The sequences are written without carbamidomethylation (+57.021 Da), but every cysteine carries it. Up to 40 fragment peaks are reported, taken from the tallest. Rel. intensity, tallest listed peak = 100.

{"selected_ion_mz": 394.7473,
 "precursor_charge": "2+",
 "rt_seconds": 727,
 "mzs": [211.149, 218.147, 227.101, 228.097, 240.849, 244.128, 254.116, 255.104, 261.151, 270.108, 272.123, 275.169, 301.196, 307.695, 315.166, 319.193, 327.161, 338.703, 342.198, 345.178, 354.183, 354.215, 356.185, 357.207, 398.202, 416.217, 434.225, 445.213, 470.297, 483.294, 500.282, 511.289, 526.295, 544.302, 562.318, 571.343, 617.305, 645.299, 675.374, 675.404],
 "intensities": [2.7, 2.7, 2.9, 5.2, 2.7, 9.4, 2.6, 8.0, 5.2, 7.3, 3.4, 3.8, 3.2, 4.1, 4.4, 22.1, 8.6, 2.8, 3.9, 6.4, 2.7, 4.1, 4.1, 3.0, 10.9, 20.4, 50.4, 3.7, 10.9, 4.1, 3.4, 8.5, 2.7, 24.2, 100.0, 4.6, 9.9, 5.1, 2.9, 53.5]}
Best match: LLKDTAK (0.99)
Modified residues: none
Molecular formula: C35H65N9O11
Error: -0.4 ppm
Intensity explained: 69%
Bond coverage: 5 of 6
Taxon: Caulobacter vibrioides
Fragment ions:
218.147: y2
244.128: int KD
319.193: y3
345.178: int KDT
416.217: y4-H2O
434.225: y4
470.297: b4
544.302: y5-H2O
562.318: y5
571.343: b5
675.404: y6

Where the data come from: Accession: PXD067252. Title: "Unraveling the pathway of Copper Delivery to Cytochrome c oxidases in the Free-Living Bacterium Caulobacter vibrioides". The origin of the sample is Caulobacter vibrioides NA1000. Recorded for this sample: strain: NA1000; material: whole cells. The proteins were cleaved with trypsin. Acquisition instrument: timsTOF Pro.